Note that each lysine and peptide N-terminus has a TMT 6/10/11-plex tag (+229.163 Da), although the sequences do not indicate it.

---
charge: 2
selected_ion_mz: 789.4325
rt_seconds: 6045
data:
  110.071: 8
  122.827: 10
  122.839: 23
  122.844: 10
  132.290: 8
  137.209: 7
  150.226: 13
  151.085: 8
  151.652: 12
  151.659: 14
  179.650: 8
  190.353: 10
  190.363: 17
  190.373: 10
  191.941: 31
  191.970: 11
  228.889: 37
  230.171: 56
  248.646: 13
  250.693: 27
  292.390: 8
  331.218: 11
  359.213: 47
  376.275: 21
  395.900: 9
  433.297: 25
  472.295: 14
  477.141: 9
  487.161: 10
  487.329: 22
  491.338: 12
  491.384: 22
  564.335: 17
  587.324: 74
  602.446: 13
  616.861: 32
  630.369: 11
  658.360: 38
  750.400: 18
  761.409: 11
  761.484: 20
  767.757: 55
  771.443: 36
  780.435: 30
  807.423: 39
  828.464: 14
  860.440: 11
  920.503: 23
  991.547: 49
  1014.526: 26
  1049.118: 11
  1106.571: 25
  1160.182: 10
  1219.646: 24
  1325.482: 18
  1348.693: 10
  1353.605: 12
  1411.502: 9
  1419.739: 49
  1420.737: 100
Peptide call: EIDALGGEMGK, very high, 99%
Mods: only the fixed ones
Chemical formula: C62[13C]8H118N14[15N]2O22S
Calculated monoisotopic mass: 1576.8536 Da
Explained intensity: 45%
Bonds covered: 9 of 10
Protein: tRNA uridine 5-carboxymethylaminomethyl modification enzyme MnmG (mnmG, A0AAX0JY91)
Order not fixed by the main ion series: G7-E8
What each peak is: b3 587.324 | intact tag 230.171 | y8 991.547 | b1 359.213 | y6 807.423 | b4 658.360 | b5 771.443 | p-H2O++ 780.435 | b8 1014.526 | y9 1106.571 | y2 433.297 | y10 1219.646 | y7 920.503 | y1 376.275 | y5 750.400 | y3 564.335 | b6 828.464 | b2 472.295 | a1 331.218 | a4 630.369

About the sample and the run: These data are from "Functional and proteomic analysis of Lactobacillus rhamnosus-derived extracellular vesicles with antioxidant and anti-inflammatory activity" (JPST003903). The sample comes from Lacticaseibacillus rhamnosus. Sample details: strain: BS-Pro-8 (KCTC 15876BP); material: bacterial vesicles (extracellular vesicles and cell-derived vesicles, pooled); method: TMT 6-plex, nano-LC C18, Orbitrap Exploris 480; tmt channels: extracellular vesicles and cell-derived vesicles. Proteins were proteolysed with trypsin. Fragmentation | HCD.